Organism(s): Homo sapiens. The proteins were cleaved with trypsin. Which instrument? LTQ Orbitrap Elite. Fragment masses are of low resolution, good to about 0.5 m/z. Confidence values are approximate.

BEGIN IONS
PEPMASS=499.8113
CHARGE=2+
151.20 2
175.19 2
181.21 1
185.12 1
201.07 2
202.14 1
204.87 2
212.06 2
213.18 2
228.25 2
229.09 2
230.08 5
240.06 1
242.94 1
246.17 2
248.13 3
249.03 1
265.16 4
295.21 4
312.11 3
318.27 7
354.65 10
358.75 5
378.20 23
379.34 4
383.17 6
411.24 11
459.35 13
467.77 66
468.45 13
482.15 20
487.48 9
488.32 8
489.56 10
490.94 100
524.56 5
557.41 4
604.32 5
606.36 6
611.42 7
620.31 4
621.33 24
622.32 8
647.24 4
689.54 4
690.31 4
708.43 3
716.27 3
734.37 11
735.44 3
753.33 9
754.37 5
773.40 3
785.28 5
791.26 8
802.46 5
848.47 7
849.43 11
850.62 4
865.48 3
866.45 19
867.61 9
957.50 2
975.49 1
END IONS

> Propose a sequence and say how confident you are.
K[+4.0251]LM[+15.9949]LDLNK[+4.0251]
Confidence: high, 99%

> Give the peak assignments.
265.16: y2
378.20: y3
606.36: y5
753.33: y6
866.45: y7
246.17: b2
621.33: b5
734.37: b6
248.13: y2-NH3
849.43: y7-NH3
229.09: b2-NH3
604.32: b5-NH3
490.94: precursor-H2O++
379.34: y3 M+1
622.32: b5 M+1
754.37: y6 M+1
850.62: y7-NH3 M+1
867.61: y7 M+1

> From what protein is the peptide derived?
Trifunctional enzyme subunit beta, mitochondrial (HADHB, P55084), residues 181 to 188.

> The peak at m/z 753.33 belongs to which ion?
What appears at m/z 753.33 is y6, namely the last 6 residues (MLDLNK), charge 1+.

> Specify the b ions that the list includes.
b2, b5 and b6.